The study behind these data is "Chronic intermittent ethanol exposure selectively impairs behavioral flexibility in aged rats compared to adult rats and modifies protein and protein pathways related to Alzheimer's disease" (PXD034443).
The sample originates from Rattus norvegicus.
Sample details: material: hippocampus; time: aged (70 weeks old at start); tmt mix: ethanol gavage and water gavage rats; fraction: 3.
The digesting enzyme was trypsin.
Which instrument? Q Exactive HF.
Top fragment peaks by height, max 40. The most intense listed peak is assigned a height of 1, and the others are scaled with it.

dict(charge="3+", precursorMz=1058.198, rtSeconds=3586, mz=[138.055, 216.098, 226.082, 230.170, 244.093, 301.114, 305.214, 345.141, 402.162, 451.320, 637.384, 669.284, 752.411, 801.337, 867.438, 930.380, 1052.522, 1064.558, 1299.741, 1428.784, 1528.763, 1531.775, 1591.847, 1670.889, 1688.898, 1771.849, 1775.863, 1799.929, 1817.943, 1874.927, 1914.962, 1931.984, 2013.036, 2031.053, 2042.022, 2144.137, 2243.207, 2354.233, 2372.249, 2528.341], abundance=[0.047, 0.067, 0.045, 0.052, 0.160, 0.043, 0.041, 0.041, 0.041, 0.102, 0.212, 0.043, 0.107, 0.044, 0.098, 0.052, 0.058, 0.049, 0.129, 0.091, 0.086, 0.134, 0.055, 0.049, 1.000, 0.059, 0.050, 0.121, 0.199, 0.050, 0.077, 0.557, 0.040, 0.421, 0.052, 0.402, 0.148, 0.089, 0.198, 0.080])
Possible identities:
1. NETGGGEGVEVLVNEPYEK(+304.21)DDGEK(+304.21) (confidence 99%)
Protein: Phosphatidylinositol transfer protein alpha isoform (Pitpna, P16446)
Residues: 32-55
Observed mass: 3171.572 Da
Peak identities: 216.098: a2; 226.082: b2-H2O; 244.093: b2; 301.114: int. GGGE; 305.214: whole tag; 345.141: b3; 402.162: b4; 451.320: y1; 637.384: y3; 752.411: y4; 801.337: b9; 867.438: y5; 930.380: b10; 1052.522: prec-NH3+++; 1299.741: y6; 1428.784: y7; 1591.847: y8; 1670.889: y9-H2O; 1688.898: y9; 1799.929: y10-H2O; 1817.943: y10; 1914.962: y11-NH3; 1931.984: y11; 2013.036: y12-H2O; 2031.053: y12; 2144.137: y13; 2243.207: y14; 2354.233: y15-H2O; 2372.249: y15; 2528.341: y17